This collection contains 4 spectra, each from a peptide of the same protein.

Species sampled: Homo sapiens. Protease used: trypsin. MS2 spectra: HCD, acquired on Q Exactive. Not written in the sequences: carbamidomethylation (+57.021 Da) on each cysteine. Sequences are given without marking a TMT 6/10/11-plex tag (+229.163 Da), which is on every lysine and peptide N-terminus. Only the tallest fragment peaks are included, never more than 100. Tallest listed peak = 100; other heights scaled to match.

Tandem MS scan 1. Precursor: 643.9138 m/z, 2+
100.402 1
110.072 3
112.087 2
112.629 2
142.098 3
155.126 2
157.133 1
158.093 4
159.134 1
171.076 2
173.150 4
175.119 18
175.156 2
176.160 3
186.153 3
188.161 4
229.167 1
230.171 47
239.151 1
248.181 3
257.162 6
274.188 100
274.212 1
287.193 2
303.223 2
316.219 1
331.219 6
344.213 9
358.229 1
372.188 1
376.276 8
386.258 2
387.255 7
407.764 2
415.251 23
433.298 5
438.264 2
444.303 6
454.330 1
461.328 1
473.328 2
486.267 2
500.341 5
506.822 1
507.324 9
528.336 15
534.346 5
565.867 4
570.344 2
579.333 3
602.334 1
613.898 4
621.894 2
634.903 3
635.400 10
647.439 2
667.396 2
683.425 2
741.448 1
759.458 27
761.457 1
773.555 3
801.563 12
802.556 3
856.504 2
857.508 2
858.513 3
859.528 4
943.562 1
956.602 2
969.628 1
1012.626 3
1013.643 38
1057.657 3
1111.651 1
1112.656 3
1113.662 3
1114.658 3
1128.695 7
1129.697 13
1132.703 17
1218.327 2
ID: TIKPDVR (95%)
Peaks accounted for: 112.09 is R-NH3 immonium; 158.09 is y1-NH3; 175.12 is y1; 230.17 is tag ion; 257.16 is y2-NH3; 274.19 is y2; 303.22 is a1; 331.22 is b1; 372.19 is y3-NH3; 444.30 is b2; 486.27 is y4; 507.32 is b5++; 570.34 is internal-KPD; 634.90 is precursor-H2O++; 635.40 is precursor-NH3++; 801.56 is b3; 1013.64 is b5

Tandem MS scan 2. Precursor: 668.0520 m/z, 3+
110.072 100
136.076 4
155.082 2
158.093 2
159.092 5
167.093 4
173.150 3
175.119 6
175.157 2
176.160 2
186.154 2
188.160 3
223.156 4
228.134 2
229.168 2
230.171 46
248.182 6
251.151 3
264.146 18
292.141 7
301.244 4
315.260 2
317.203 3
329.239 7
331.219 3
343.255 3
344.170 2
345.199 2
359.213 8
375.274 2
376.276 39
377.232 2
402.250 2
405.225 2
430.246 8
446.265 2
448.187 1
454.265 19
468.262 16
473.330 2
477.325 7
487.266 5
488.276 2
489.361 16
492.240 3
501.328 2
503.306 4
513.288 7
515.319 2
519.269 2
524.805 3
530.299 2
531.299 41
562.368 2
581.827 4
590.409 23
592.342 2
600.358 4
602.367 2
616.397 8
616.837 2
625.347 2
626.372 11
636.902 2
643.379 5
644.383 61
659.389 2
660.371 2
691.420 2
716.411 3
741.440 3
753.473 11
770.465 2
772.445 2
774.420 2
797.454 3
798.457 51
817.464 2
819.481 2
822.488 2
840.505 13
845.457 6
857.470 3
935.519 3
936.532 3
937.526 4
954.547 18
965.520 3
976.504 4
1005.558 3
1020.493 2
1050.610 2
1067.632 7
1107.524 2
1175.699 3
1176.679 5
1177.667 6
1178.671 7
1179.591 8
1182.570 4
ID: EATIPGHLNSYTIK (99%)
Peaks accounted for: 110.07 is H immonium; 136.08 is Y immonium; 155.08 is internal-PG; 223.16 is internal-HL-CO; 228.13 is internal-LN; 230.17 is tag ion; 251.15 is internal-HL; 292.14 is internal-PGH; 331.22 is a1; 359.21 is b1; 376.28 is y1; 405.23 is internal-IPGH; 468.26 is b7++; 489.36 is y2; 503.31 is a3; 513.29 is b3-H2O; 519.27 is internal-PGHLN; 524.81 is b8++; 531.30 is b3; 581.83 is b9++; 590.41 is y3; 625.35 is b10++; 626.37 is b4-H2O; 644.38 is b4; 741.44 is b5; 753.47 is y4; 770.47 is a6; 798.46 is b6; 822.49 is y5-H2O; 840.51 is y5; 935.52 is b7; 936.53 is y6-H2O; 937.53 is y6-NH3; 954.55 is y6; 1050.61 is y7-NH3; 1067.63 is y7

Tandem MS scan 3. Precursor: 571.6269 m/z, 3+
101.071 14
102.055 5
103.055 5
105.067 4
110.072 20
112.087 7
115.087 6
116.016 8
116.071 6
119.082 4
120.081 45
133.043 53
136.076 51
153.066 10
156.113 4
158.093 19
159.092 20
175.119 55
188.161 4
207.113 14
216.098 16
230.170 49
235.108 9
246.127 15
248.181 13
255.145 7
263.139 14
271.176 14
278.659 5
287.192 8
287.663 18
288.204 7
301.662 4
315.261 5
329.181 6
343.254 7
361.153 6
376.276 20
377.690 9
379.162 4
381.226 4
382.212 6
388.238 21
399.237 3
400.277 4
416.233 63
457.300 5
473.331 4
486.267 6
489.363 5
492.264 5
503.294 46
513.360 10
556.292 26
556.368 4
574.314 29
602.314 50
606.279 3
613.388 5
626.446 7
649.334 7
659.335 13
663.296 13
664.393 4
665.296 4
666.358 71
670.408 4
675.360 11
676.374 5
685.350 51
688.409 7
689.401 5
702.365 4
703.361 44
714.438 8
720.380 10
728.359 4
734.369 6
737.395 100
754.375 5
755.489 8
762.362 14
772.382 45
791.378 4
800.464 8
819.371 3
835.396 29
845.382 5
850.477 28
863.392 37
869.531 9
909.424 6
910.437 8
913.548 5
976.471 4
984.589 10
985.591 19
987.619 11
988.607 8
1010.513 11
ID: GEWTCIAYSQLR (99%)
Peaks accounted for: 101.07 is Q immonium; 102.06 is E immonium; 112.09 is R-NH3 immonium; 133.04 is C(cam) immonium; 136.08 is Y immonium; 158.09 is y1-NH3; 159.09 is W immonium; 175.12 is y1; 207.11 is internal-AY-CO; 216.10 is internal-SQ; 230.17 is tag ion; 235.11 is internal-AY; 271.18 is y2-NH3; 287.19 is b1; 288.20 is y2; 329.18 is internal-SQL; 361.15 is internal-YSQ-H2O; 379.16 is internal-YSQ; 388.24 is a2; 399.24 is y3-NH3; 416.23 is b2; 486.27 is y4-NH3; 503.29 is y4; 574.31 is a3; 602.31 is b3; 666.36 is y5; 685.35 is b4-H2O; 703.36 is b4; 737.40 is y6; 835.40 is a5; 845.38 is b5-H2O; 850.48 is y7; 863.39 is b5; 976.47 is b6; 1010.51 is y8

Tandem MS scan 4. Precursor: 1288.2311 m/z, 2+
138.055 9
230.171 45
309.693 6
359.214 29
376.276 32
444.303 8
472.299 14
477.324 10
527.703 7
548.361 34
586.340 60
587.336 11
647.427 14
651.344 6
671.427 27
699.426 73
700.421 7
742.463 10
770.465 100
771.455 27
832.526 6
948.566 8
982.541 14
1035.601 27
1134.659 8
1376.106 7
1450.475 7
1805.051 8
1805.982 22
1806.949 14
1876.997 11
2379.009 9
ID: EINLAPDSSSVVVSGLMVATK (99%)
Peaks accounted for: 230.17 is tag ion; 359.21 is b1; 376.28 is y1; 444.30 is a2; 472.30 is b2; 477.32 is y2; 548.36 is y3; 586.34 is b3; 647.43 is y4; 671.43 is a4; 699.43 is b4; 742.46 is a5; 770.47 is b5; 948.57 is y7; 982.54 is b7; 1035.60 is y8; 1134.66 is y9; 1805.98 is y16; 1877.00 is y17

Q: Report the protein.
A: Fibronectin (FN1, P02751).